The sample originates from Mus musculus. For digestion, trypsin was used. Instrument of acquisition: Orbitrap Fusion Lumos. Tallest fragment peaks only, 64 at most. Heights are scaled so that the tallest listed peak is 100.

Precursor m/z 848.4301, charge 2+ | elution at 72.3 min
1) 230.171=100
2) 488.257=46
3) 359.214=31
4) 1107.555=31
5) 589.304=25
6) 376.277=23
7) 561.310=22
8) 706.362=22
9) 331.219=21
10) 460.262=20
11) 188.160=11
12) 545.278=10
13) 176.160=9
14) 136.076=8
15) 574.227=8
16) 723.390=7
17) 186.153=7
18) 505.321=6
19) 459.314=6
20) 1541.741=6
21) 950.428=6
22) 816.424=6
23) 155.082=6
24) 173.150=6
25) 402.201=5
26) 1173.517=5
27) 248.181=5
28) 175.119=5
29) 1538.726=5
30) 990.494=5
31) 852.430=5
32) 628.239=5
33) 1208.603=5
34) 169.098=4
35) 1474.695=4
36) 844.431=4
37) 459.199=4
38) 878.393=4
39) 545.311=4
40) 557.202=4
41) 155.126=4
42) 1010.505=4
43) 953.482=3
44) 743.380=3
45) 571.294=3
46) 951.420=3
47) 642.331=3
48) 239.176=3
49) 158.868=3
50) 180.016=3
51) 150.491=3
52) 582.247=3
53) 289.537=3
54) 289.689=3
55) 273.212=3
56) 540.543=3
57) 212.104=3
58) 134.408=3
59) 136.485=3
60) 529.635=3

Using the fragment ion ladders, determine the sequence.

Precursor: m/z 848.4301; charge: 2+; neutral mass: 1694.846 Da.

Here is the y series, read from the C-terminus and starting from water plus a proton (19.018):
y1 376.277: +357.259 = K(+229.16)
y2 505.321: +129.044 = E
y(n) 723.390: +218.069 = a gap (could be A + M(+15.99), or M + S, in either order)
y(n) 852.430: +129.040 = E
y(n) 953.482: +101.052 = T
y(n) 1010.505: +57.023 = G
y(n) 1107.555: +97.050 = P
y(n) 1208.603: +101.048 = T
From the last y ion up to MH+: 487.25 = tentatively E + E, after taking off the terminal +229.16

Here is the b series, read from the N-terminus and starting from a proton (1.007):
b1 359.214: +358.207 = E with the terminal +229.16
b2 488.257: +129.043 = E
b3 589.304: +101.047 = T
b5 743.380: +154.076 = a gap (could be G + P, in either order)
b6 844.431: +101.051 = T

Result: [TMT6plex]-EETPGTE[218.069]EK[TMT6plex], incomplete where a mass is shown.

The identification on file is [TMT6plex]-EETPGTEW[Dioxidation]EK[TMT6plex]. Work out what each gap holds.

218.069 = W[Dioxidation] (calculated 218.069)
Whole peptide: calculated 1694.840 Da, measured 1694.846.

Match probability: 0.90
Identified fragments: 155.082: int. PG, 230.171: cleaved tag, 331.219: a1, 359.214: b1, 376.277: y1, 460.262: a2, 488.257: b2, 505.321: y2, 545.278: y7-18^2, 561.310: a3, 571.294: b3-18, 589.304: b3, 706.362: y3-17, 723.390: y3, 743.380: b5, 844.431: b6, 852.430: y4, 953.482: y5, 1010.505: y6, 1107.555: y7, 1208.603: y8